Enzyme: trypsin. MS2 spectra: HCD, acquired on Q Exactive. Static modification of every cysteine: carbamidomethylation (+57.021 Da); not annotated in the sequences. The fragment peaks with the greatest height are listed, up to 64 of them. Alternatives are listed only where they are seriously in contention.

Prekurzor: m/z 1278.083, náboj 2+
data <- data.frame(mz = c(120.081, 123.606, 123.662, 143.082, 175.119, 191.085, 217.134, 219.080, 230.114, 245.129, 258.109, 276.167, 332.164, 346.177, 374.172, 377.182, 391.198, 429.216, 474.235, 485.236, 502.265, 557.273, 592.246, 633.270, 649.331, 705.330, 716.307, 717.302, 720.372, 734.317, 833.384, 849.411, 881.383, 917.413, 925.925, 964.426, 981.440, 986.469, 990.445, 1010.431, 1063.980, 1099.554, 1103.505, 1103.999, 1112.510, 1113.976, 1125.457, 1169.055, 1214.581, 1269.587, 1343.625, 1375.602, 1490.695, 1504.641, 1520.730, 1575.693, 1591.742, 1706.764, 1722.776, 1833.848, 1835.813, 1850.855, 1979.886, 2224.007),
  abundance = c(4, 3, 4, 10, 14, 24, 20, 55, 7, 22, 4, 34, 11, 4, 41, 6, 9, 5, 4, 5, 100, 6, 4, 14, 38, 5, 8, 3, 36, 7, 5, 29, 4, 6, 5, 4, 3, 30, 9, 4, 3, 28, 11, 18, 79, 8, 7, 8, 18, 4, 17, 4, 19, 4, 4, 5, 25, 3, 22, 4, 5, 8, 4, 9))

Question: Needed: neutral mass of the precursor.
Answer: 2554.151 Da, which is the difference m/z − 1.00728 multiplied by 2.

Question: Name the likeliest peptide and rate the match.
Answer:
  SMIPFEQMTFEDLHEAFPETR	99%

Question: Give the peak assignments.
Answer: 175.119 (y1 +R), 276.167 (y2 +T), 502.265 (y4 +PE), 649.331 (y5 +F), 720.372 (y6 +A), 849.411 (y7 +E), 986.469 (y8 +H), 1099.554 (y9 +L), 1214.581 (y10 +D), 1343.625 (y11 +E), 1490.695 (y12 +F), 1591.742 (y13 +T), 1722.776 (y14 +M), 1850.855 (y15 +Q), 925.925 (y15^2), 1979.886 (y16 +E), 990.445 (y16^2), 1063.980 (y17^2 +F), 2224.007 (y18 +P), 1112.510 (y18^2), 1169.055 (y19^2 +I), 219.080 (b2 +SM), 332.164 (b3 +I), 429.216 (b4 +P), 705.330 (b6 +FE), 833.384 (b7 +Q), 964.426 (b8 +M), 1706.764 (b14), 1835.813 (b15 +E), 485.236 (y4-NH3), 917.413 (y15-NH3^2), 981.440 (y16-H2O^2), 1103.505 (y18-H2O^2), 1103.999 (y18-NH3^2), 191.085 (a2), 217.134 (internal PF-CO), 230.114 (internal EQ-CO), 245.129 (internal PF), 258.109 (internal EQ), 374.172 (internal PFE), 633.270 (internal PFEQM), 734.317 (internal PFEQMT), 120.081 (imm. F)